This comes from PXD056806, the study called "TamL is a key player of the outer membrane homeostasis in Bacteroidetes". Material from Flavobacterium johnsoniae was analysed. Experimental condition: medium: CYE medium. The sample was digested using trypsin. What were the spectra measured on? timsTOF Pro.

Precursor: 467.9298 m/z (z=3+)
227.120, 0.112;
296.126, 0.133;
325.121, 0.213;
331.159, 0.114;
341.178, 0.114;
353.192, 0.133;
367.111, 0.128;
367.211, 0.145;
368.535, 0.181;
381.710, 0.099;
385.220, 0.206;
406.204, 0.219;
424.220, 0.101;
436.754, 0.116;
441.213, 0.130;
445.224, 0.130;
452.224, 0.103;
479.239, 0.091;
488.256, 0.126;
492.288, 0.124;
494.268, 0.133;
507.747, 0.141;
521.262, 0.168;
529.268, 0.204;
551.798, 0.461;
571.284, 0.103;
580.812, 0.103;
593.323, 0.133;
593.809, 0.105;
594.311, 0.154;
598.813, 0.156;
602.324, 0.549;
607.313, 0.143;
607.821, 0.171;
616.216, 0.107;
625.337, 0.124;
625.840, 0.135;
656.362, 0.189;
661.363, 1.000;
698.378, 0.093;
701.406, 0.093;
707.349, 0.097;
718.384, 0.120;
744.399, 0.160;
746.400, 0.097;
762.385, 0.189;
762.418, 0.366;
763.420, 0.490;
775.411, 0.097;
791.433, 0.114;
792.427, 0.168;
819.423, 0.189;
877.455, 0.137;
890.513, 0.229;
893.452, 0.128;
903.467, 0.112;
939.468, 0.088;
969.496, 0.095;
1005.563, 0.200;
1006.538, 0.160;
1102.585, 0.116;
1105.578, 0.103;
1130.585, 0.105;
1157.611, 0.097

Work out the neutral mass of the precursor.
With 1.00728 as the proton mass, (m/z − 1.00728) × 3 = 1400.768 Da.

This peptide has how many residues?
The peptide has 12 residues.

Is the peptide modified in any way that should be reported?
None to report.

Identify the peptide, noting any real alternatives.
VVTPDKTYITHK
Confidence: confident, 99%

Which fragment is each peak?
y3-H2O = 367.211; y6++ = 381.710; y3 = 385.220; y7-H2O++ = 436.754; b5-H2O = 494.268; y9++ = 551.798; y10-H2O++ = 593.323; y10-NH3++ = 593.809; y10-NH3++ isotope = 594.311; y10++ = 602.324; y5 = 661.363; y6-H2O = 744.399; y6 = 762.418; y7 = 890.513; y9 = 1102.585

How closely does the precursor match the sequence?
Calculated m/z: 467.9294; error: +0.9 ppm.

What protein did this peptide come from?
Two component transcriptional regulator, LytTR family (SAMN05444388_10233, A0A1M5IC98), residues 157 to 168.

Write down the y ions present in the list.
y3, y5, y6, y7, y9 and y10.